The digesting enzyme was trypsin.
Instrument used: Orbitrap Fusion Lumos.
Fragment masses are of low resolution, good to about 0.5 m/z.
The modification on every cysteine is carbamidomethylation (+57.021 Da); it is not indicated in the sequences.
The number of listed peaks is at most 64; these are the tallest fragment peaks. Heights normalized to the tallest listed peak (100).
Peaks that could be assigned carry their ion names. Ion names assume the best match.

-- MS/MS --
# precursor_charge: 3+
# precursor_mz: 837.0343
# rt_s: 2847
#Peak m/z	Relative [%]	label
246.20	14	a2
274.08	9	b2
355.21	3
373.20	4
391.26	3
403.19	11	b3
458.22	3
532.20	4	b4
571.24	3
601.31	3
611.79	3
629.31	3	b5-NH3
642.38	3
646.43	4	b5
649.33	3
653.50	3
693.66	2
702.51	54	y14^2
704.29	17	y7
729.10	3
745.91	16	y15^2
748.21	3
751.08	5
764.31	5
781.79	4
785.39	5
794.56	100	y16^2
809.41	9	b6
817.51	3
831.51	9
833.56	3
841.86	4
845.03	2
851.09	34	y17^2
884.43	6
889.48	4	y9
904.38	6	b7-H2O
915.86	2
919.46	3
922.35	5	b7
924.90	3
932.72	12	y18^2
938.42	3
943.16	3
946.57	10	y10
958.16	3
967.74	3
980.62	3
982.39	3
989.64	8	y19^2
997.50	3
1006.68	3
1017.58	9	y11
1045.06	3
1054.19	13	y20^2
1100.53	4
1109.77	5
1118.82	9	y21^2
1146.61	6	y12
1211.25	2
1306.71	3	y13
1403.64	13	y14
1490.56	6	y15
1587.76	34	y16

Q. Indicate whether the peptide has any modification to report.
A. None to report.

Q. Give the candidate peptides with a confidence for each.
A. {"CLEENYLPSPCEAGGKPCSAGGR": "99%"}